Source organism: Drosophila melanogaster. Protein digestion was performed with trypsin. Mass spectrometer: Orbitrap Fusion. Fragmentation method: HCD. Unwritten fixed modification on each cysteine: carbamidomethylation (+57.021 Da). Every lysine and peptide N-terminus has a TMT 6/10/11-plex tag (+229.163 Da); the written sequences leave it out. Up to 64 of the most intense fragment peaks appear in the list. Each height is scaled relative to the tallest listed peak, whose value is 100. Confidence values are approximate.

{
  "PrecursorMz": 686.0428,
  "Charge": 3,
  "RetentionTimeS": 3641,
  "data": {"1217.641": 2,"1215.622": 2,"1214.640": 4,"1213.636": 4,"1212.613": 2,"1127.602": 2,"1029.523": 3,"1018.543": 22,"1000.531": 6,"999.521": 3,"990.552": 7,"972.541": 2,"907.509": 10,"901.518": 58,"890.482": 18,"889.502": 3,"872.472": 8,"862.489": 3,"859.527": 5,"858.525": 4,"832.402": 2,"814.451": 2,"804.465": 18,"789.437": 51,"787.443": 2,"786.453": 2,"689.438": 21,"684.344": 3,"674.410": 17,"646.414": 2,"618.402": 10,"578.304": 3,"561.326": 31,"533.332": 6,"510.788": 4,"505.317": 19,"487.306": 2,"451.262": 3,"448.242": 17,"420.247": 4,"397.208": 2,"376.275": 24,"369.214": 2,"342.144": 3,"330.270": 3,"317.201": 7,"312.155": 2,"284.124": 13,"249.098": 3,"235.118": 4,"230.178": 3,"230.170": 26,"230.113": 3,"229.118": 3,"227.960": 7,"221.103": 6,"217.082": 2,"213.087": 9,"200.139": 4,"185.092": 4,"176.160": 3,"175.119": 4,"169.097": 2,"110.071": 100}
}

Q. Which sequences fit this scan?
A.
#1 SMILDTQHPDALEK (confidence 0.99)

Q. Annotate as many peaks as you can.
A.
  110.071 imm(H)
  185.092 PD-CO internal
  213.087 PD internal
  217.082 DT internal
  229.118 LD internal
  230.113 TQ internal
  230.170 intact tag
  235.118 HP internal
  284.124 PDA internal
  317.201 b1
  376.275 y1
  397.208 PDAL internal
  420.247 a2
  448.242 b2
  451.262 y6^2+
  487.306 y2-H2O
  505.317 y2
  510.788 y7-H2O^2+
  533.332 a3
  561.326 b3
  578.304 b8^2+
  618.402 y3
  646.414 a4
  674.410 b4
  684.344 b10^2+
  689.438 y4
  786.453 y5-H2O
  787.443 y5-NH3
  789.437 b5
  804.465 y5
  862.489 a6
  872.472 b6-H2O
  890.482 b6
  901.518 y6
  990.552 a7
  1000.531 b7-H2O
  1018.543 b7